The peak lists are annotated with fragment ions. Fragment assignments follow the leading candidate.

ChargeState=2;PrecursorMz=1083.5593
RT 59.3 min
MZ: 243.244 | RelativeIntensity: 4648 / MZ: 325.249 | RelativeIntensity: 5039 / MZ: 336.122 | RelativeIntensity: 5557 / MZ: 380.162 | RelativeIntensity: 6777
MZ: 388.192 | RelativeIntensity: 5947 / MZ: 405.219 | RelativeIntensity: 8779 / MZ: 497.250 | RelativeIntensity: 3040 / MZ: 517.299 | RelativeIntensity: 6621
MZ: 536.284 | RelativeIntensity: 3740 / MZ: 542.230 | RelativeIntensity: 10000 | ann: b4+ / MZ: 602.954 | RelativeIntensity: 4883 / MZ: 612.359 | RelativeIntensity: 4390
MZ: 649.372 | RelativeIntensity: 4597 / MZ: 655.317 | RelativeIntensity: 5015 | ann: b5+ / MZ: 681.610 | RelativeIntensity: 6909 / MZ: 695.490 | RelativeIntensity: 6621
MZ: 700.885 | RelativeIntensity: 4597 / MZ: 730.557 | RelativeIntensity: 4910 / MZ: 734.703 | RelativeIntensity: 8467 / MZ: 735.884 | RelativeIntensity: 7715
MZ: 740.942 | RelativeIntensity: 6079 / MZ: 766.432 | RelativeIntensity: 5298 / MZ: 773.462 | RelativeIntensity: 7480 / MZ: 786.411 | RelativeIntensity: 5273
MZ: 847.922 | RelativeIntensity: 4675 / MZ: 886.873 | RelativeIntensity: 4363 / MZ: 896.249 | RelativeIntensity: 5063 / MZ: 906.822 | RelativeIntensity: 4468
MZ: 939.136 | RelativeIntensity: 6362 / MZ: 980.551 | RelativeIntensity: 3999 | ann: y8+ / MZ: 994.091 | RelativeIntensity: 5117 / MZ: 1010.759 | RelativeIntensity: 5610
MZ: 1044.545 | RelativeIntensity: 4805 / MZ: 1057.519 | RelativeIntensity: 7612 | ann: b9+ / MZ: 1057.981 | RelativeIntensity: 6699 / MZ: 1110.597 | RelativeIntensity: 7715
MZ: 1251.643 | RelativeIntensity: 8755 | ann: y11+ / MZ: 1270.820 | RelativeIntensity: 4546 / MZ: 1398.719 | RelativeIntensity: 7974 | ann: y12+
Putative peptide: SYQYLLFAAEPYEIIAFK
Match probability: 0.90
Modifications: none
Formula: C107H152N20O28
Calculated mass: 2165.1085 Da
Precursor mass error: -2.1 ppm
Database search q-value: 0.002
Observed mass: 2165.104 Da
Order taken from the database: S1-Y4, P11-K18

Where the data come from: Species: Arabidopsis thaliana. Digest: trypsin. What were the spectra measured on? maXis.